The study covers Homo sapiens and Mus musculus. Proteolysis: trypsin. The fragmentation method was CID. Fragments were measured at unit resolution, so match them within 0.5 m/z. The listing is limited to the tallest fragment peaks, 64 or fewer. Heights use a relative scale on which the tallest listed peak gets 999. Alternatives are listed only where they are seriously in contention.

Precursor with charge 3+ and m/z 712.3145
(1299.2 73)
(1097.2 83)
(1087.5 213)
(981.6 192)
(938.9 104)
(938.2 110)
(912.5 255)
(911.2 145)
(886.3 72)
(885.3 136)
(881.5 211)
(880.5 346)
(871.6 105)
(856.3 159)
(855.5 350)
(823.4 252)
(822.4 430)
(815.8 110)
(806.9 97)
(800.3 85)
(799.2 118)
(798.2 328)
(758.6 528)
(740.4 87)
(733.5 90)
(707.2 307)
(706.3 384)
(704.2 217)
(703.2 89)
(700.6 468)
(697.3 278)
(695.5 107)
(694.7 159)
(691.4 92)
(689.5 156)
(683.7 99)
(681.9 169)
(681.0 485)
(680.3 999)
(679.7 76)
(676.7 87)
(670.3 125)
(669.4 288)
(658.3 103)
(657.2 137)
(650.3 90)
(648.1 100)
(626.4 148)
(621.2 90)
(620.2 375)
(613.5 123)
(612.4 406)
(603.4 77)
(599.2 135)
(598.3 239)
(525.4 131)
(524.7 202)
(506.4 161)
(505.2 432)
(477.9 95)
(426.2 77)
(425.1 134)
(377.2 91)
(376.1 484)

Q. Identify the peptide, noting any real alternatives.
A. [TMT6plex]-C[Carbamidomethyl]DGFLDC[Carbamidomethyl]SDESDEK[TMT6plex]
How sure: secure

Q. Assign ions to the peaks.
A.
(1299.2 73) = b9
(1097.2 83) = b7
(1087.5 213) = ?
(981.6 192) = ?
(938.9 104) = ?
(938.2 110) = ?
(912.5 255) = ?
(911.2 145) = ?
(886.3 72) = ?
(885.3 136) = ?
(881.5 211) = ?
(880.5 346) = b13^2+
(871.6 105) = ?
(856.3 159) = ?
(855.5 350) = ?
(823.4 252) = b5 13C
(822.4 430) = b5
(815.8 110) = y12^2+ or b12^2+
(806.9 97) = b12-H2O^2+ or y12-H2O^2+
(800.3 85) = ?
(799.2 118) = ?
(798.2 328) = ?
(758.6 528) = b11^2+
(740.4 87) = ?
(733.5 90) = ?
(707.2 307) = ?
(706.3 384) = precursor-H2O^3+
(704.2 217) = ?
(703.2 89) = ?
(700.6 468) = ?
(697.3 278) = ?
(695.5 107) = ?
(694.7 159) = ?
(691.4 92) = ?
(689.5 156) = ?
(683.7 99) = ?
(681.9 169) = ?
(681.0 485) = ?
(680.3 999) = ?
(679.7 76) = ?
(676.7 87) = ?
(670.3 125) = ?
(669.4 288) = ?
(658.3 103) = ?
(657.2 137) = y9^2+
(650.3 90) = b9^2+
(648.1 100) = ?
(626.4 148) = ?
(621.2 90) = y3 13C
(620.2 375) = y3
(613.5 123) = ?
(612.4 406) = ?
(603.4 77) = y3-NH3
(599.2 135) = ?
(598.3 239) = ?
(525.4 131) = ?
(524.7 202) = ?
(506.4 161) = y2 13C
(505.2 432) = y2
(477.9 95) = ?
(426.2 77) = ?
(425.1 134) = ?
(377.2 91) = y1 13C
(376.1 484) = y1